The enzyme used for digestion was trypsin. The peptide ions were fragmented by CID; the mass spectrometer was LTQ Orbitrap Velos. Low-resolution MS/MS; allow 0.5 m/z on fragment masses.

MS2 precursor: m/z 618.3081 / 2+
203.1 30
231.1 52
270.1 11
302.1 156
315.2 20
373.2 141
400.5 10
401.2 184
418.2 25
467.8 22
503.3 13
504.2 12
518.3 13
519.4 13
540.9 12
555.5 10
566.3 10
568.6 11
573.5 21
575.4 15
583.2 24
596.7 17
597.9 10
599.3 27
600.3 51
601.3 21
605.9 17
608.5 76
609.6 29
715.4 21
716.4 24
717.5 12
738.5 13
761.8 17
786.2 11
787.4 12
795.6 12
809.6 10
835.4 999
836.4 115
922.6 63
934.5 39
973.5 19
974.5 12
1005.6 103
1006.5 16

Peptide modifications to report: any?
Nope.

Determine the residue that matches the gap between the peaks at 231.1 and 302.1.
The observed gap, 71.0, agrees with the residue mass of alanine (A), 71.0.

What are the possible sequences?
1. VMAVPYADVDR | firm, 99%

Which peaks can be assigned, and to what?
203.1: a2, 231.1: b2, 302.1: b3, 373.2: a4, 401.2: b4, 418.2: y7^2+, 467.8: y8^2+, 835.4: y7, 836.4: y7 isotope, 934.5: y8, 1005.6: y9, 1006.5: y9 isotope

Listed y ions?
y7, y8 and y9.

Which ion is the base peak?
m/z 835.4 corresponds to y7, i.e. the last 7 residues (PYADVDR), charge 1+.